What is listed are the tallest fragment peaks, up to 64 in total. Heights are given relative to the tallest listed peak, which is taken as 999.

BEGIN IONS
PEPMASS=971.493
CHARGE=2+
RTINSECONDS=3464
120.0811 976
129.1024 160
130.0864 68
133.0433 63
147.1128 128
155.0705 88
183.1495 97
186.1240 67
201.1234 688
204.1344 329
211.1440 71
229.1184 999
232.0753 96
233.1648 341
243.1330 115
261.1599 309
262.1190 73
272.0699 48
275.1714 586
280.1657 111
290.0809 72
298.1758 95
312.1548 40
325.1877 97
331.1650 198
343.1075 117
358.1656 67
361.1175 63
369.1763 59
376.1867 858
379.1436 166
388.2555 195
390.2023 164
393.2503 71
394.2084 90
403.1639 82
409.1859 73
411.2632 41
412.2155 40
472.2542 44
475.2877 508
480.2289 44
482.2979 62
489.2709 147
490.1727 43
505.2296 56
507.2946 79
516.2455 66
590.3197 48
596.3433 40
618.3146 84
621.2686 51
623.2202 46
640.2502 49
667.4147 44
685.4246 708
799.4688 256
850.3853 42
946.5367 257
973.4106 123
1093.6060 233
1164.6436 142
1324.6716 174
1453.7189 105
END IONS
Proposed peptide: DIFLEC(cam)AFFNPISIAGK [secure, 99%]
Mods: carbamidomethylation on C6
Calculated monoisotopic mass: 1940.9706 Da
Intensity explained: 89%
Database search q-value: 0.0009
Order not shown by the fragments: D1-I2, P11-I12
Peak labels:
ion	m/z
immonium F	120.0811
y1-H2O	129.1024
y1-NH3	130.0864
immonium C(cam)	133.0433
y1	147.1128
int. PI-CO	183.1495
y2-H2O	186.1240
a2	201.1234
y2	204.1344
int. PI	211.1440
b2	229.1184
int. C(cam)A	232.0753
int. IF-CO	233.1648
int. LE	243.1330
int. IF	261.1599
int. FN	262.1190
int. EC(cam)-H2O	272.0699
y3	275.1714
int. PIS-H2O	280.1657
int. EC(cam)	290.0809
int. PIS	298.1758
int. NPI	325.1877
int. EC(cam)A-H2O	343.1075
int. EC(cam)A	361.1175
b3	376.1867
int. C(cam)AF	379.1436
y4	388.2555
int. FLE	390.2023
int. LEC(cam)	403.1639
int. FFN	409.1859
int. PISI	411.2632
int. FNPI	472.2542
y5	475.2877
int. PISIA	482.2979
b4	489.2709
a5	590.3197
b5	618.3146
y7-H2O	667.4147
y7	685.4246
y8	799.4688
y9	946.5367
y10	1093.6060
y11	1164.6436
y12	1324.6716
y13	1453.7189

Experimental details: Sample origin: Methylomonas sp. Sample details: strain: DH-1; material: cells; medium: nitrate mineral salts medium with 20% methane. For digestion, trypsin was used. The spectra come from Q Exactive Plus, and fragmentation was by HCD.